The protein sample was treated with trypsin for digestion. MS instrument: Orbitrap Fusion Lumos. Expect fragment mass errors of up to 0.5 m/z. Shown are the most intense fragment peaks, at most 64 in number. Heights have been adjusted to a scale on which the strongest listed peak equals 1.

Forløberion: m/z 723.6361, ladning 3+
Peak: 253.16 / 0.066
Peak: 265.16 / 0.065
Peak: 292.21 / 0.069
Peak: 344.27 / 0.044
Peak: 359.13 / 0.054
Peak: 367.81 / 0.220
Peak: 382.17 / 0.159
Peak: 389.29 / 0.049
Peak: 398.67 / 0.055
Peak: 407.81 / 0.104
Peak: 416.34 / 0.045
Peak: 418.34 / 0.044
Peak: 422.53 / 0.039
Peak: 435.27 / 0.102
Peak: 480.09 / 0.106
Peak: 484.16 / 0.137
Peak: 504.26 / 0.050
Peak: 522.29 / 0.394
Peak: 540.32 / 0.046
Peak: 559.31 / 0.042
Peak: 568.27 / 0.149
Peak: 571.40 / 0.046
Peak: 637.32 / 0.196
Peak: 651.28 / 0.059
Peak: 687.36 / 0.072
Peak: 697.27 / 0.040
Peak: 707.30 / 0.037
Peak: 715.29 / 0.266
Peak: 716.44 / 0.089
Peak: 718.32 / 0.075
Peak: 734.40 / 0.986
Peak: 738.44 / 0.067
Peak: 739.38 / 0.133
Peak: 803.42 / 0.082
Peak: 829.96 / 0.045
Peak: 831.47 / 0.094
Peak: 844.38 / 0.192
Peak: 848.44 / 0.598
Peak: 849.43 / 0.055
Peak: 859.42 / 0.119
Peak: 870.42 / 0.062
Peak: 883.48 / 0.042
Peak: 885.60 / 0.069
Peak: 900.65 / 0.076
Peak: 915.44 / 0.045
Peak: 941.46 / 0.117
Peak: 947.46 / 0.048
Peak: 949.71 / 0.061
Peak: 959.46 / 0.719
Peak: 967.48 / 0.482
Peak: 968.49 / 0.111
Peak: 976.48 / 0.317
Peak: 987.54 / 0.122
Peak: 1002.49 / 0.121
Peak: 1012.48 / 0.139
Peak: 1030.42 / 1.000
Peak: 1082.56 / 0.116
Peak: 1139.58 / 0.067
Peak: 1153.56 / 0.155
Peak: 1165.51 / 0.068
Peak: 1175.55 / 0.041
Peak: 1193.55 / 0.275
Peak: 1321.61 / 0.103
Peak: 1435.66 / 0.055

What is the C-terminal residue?
That is arginine (R).

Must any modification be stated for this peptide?
No, none.

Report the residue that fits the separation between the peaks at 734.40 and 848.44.
Peak-to-peak difference 114.04; matches asparagine (N), residue mass 114.04.

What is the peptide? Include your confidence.
DHEWFEDAYQNPDSPYR (almost certain)

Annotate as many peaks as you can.
253.16 [b2] | 367.81 [y6++] | 382.17 [b3] | 418.34 [y3-NH3] | 435.27 [y3] | 504.26 [y4-H2O] | 522.29 [y4] | 568.27 [b4] | 637.32 [y5] | 687.36 [a5] | 697.27 [b5-H2O] | 715.29 [b5] | 716.44 [b5 isotope] | 718.32 [b11++] | 734.40 [y6] | 831.47 [y7-NH3] | 844.38 [b6] | 848.44 [y7] | 849.43 [y7 isotope] | 885.60 [y14-H2O++] | 941.46 [b7-H2O] | 976.48 [y8] | 1012.48 [b8-H2O] | 1030.42 [b8] | 1139.58 [y9] | 1175.55 [b9-H2O] | 1193.55 [b9 or y10-NH3] | 1321.61 [b10] | 1435.66 [b11]

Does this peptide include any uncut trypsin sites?
None present.

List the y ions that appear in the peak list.
y3, y4, y5, y6, y7, y8 and y9.